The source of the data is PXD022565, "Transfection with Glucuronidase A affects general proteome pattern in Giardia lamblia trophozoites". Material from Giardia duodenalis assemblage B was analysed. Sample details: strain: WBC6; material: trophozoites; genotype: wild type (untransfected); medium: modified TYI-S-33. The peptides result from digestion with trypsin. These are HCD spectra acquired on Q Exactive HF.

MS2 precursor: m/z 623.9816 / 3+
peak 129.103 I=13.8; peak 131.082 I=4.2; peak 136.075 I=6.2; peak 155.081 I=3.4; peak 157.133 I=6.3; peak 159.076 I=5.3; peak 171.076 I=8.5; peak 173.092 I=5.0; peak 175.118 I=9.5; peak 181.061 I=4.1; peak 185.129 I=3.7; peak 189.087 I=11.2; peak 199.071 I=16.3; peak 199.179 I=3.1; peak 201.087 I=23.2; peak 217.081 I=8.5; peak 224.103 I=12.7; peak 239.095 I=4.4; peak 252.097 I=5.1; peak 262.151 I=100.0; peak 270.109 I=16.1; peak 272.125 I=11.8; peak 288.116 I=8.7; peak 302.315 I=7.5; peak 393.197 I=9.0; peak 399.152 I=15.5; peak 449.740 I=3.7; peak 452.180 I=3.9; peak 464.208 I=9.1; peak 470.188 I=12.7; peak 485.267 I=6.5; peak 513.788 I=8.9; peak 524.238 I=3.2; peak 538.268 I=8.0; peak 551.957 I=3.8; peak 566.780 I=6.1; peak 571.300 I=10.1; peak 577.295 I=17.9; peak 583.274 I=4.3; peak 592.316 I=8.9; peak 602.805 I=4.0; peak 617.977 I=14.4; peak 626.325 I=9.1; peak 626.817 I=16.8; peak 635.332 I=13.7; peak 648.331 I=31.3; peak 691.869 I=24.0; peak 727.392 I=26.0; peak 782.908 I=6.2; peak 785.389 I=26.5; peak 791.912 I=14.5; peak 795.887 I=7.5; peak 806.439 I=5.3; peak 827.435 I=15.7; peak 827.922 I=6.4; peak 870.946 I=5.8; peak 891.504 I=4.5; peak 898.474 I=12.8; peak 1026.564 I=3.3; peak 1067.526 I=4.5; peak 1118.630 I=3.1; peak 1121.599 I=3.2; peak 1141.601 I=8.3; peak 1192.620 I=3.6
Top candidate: ESAEALQDKLHALSDSR
Posterior probability: 99%
Other candidates: none
Molecular formula: C77H128N24O30 | Calculated mass: 1868.9228 Da | Intensity explained: 81% | Backbone bonds with an ion: 15 of 16 | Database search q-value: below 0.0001
Identified fragments:
peak 129.103 I=13.8 unknown; peak 131.082 I=4.2 internal SA-28; peak 136.075 I=6.2 unknown; peak 155.081 I=3.4 unknown; peak 157.133 I=6.3 internal AL-28; peak 159.076 I=5.3 internal SA; peak 171.076 I=8.5 unknown; peak 173.092 I=5.0 internal AE-28; peak 175.118 I=9.5 y1; peak 181.061 I=4.1 unknown; peak 185.129 I=3.7 internal AL; peak 189.087 I=11.2 a2; peak 199.071 I=16.3 b2-18; peak 199.179 I=3.1 unknown; peak 201.087 I=23.2 internal AE; peak 217.081 I=8.5 b2; peak 224.103 I=12.7 unknown; peak 239.095 I=4.4 unknown; peak 252.097 I=5.1 unknown; peak 262.151 I=100.0 y2; peak 270.109 I=16.1 b3-18; peak 272.125 I=11.8 internal AEA; peak 288.116 I=8.7 b3; peak 302.315 I=7.5 unknown; peak 393.197 I=9.0 y7^2+; peak 399.152 I=15.5 b4-18; peak 449.740 I=3.7 y8^2+; peak 452.180 I=3.9 unknown; peak 464.208 I=9.1 y4; peak 470.188 I=12.7 b5-18; peak 485.267 I=6.5 unknown; peak 513.788 I=8.9 y9^2+; peak 524.238 I=3.2 unknown; peak 538.268 I=8.0 unknown; peak 551.957 I=3.8 y15^3+; peak 566.780 I=6.1 unknown; peak 571.300 I=10.1 y10^2+; peak 577.295 I=17.9 y5; peak 583.274 I=4.3 b6-18; peak 592.316 I=8.9 unknown; peak 602.805 I=4.0 b11-18^2+; peak 617.977 I=14.4 prec-18^3+; peak 626.325 I=9.1 y11-18^2+; peak 626.817 I=16.8 y11-17^2+; peak 635.332 I=13.7 y11^2+; peak 648.331 I=31.3 y6; peak 691.869 I=24.0 y12^2+; peak 727.392 I=26.0 y13^2+; peak 782.908 I=6.2 y14-18^2+; peak 785.389 I=26.5 y7; peak 791.912 I=14.5 y14^2+; peak 795.887 I=7.5 b15-18^2+; peak 806.439 I=5.3 unknown; peak 827.435 I=15.7 y15^2+; peak 827.922 I=6.4 unknown; peak 870.946 I=5.8 y16^2+; peak 891.504 I=4.5 unknown; peak 898.474 I=12.8 y8; peak 1026.564 I=3.3 y9; peak 1067.526 I=4.5 b10-18; peak 1118.630 I=3.1 unknown; peak 1121.599 I=3.2 unknown; peak 1141.601 I=8.3 y10; peak 1192.620 I=3.6 unknown